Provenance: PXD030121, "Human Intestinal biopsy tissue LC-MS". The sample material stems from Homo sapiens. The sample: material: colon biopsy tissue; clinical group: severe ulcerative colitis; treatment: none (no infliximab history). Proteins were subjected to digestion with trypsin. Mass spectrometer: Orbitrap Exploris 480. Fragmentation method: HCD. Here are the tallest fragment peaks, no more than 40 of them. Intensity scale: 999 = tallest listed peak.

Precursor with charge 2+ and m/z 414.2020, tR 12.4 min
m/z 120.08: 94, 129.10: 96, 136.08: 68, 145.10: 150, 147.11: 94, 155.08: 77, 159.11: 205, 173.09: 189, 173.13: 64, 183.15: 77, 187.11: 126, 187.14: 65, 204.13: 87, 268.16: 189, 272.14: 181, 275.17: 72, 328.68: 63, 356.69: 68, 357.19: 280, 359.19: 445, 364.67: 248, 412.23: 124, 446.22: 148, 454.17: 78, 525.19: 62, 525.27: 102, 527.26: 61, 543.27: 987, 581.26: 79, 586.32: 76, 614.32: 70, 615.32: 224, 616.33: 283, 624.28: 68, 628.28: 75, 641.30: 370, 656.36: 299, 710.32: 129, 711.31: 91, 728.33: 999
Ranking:
- VSNDHAGK (confidence 0.99)
Mods: none
Molecular formula: C33H54N12O13
Bonds covered: 7 of 7
Order taken from the database: none
Interpreted peaks: 129.10 -> y1-H2O; 147.11 -> y1; 159.11 -> a2; 187.11 -> b2; 204.13 -> y2; 275.17 -> y3; 364.67 -> y7²⁺; 412.23 -> y4; 454.17 -> internal SNDH; 527.26 -> y5; 641.30 -> y6; 710.32 -> y7-H2O; 711.31 -> y7-NH3; 728.33 -> y7